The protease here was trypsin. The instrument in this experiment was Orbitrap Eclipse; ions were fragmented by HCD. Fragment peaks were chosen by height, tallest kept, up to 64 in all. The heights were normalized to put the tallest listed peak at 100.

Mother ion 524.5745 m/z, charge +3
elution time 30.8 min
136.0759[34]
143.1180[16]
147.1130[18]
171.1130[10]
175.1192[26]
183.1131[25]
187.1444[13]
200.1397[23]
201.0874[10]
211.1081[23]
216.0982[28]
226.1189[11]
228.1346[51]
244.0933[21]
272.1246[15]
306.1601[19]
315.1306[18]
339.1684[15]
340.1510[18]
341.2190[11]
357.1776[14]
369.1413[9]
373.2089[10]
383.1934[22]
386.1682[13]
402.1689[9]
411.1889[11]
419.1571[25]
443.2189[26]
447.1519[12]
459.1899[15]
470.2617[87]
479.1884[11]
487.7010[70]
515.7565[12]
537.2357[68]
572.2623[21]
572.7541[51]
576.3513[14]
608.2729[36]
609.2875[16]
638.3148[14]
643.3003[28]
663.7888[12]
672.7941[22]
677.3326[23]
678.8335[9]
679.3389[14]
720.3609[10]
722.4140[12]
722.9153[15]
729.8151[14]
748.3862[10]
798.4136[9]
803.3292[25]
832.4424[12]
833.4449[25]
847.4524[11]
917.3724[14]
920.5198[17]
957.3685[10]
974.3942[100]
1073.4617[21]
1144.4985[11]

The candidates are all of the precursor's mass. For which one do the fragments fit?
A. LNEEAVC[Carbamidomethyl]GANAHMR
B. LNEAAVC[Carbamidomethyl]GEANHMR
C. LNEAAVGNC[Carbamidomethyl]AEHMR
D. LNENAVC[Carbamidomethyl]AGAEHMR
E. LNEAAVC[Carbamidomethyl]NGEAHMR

C

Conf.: almost certain
Peak identities:
143.1180  AV-28 internal
171.1130  AV internal
175.1192  y1
200.1397  a2
201.0874  EA internal
211.1081  b2-17
216.0982  NE-28 internal
228.1346  b2
244.0933  NE internal
272.1246  EAA internal
306.1601  y2
315.1306  NEA internal
339.1684  b3-18
340.1510  b3-17
357.1776  b3
386.1682  NEAA internal
402.1689  y6(2+)
411.1889  b4-17
443.2189  y3
459.1899  y7(2+)
479.1884  y8-17(2+)
487.7010  y8(2+)
537.2357  y9(2+)
572.2623  y4
572.7541  y10(2+)
608.2729  y11(2+)
638.3148  b7-17
643.3003  y5
663.7888  y12-18(2+)
672.7941  y12(2+)
729.8151  y13(2+)
803.3292  y6
917.3724  y7
957.3685  y8-17
974.3942  y8
1073.4617  y9
1144.4985  y10